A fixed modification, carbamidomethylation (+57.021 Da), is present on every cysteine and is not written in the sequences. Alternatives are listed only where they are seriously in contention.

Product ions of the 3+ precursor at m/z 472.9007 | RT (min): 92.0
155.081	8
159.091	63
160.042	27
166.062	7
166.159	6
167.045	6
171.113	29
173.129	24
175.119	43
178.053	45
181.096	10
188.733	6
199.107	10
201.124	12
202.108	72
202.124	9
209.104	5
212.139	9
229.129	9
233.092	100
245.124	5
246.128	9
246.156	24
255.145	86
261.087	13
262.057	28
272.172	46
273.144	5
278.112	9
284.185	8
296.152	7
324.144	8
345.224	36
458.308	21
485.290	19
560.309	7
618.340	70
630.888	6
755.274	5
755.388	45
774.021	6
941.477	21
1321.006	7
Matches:
  YNPTWHCIVGR(+14.02) (more likely than not, 75%)
Measured neutral mass: 1415.680 Da
Peaks accounted for:
246.156  y2
345.224  y3
458.308  y4
618.340  y5
941.477  y7
278.112  b2
229.129  y2-NH3
261.087  b2-NH3
159.091  Imm-W

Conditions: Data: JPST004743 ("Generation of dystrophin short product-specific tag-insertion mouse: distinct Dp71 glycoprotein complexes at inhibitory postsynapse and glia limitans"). Sample species: Mus musculus. Proteolytic enzyme: trypsin. For these measurements the instrument was Q Exactive and fragmentation was done by HCD.